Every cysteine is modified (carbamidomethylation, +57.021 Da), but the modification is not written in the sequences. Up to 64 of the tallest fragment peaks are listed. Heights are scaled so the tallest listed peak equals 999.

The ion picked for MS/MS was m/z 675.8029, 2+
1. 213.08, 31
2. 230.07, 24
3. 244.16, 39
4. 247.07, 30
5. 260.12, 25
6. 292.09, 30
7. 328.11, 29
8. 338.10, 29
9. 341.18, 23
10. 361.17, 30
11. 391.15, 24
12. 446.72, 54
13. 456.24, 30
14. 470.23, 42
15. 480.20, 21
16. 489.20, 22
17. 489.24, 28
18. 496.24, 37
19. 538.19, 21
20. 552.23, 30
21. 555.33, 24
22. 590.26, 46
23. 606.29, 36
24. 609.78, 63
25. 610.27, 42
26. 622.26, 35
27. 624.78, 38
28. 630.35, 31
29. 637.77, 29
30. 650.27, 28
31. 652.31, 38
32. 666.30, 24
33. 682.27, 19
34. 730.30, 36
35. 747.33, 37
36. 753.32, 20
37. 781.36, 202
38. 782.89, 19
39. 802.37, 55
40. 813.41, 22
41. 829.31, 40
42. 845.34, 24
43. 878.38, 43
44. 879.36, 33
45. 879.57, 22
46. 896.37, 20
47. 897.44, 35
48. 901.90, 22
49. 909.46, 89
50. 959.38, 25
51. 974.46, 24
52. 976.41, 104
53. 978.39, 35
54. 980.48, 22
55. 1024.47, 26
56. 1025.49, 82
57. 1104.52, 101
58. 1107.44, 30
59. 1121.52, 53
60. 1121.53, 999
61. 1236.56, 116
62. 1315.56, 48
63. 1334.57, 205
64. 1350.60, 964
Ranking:
1) NDPDKEYNMPK (firm)
Monoisotopic mass: 1349.5922 Da
Intensity explained: 66%
Bond coverage: 9 of 10
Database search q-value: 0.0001
Organism: Homo sapiens
Observed mass: 1349.591 Da
Peak assignments: y4 489.24, y5 652.31, y6 781.36, y7 909.46, y8 1024.47, y9 1121.53, y10 1236.56, b8 976.41, b9 1107.44, y7-NH3 2+ 446.72, y9-NH3 1104.52, y10-H2O 2+ 609.78, y10-NH3 2+ 610.27, b5-H2O 552.23, b6-NH3 682.27, b7-NH3 845.34, b8-NH3 959.38, b8-NH3 2+ 480.20, p 1350.60, int(PDKE) 470.23, int(PDKEYN) 747.33

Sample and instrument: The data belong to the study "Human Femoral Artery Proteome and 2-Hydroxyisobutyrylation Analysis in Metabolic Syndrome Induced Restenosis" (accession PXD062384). Species of origin: Homo sapiens. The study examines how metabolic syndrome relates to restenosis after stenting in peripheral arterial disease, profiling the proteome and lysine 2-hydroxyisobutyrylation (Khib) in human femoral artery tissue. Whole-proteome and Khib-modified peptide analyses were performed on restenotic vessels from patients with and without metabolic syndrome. Tissue ground in liquid nitrogen, lysed in Triton X-100 buffer with protease inhibitors, acetone precipitated, trypsin digested, reduced and alkylated, desalted on Strata X SPE; Khib peptide enrichment for the modification analysis; timsTOF Pro LC-MS/MS. The protease here was trypsin. The experiment used timsTOF Pro as its mass spectrometer. Peaks come from MaxQuant's processed lists, in which most multiply charged fragments are given as 1+.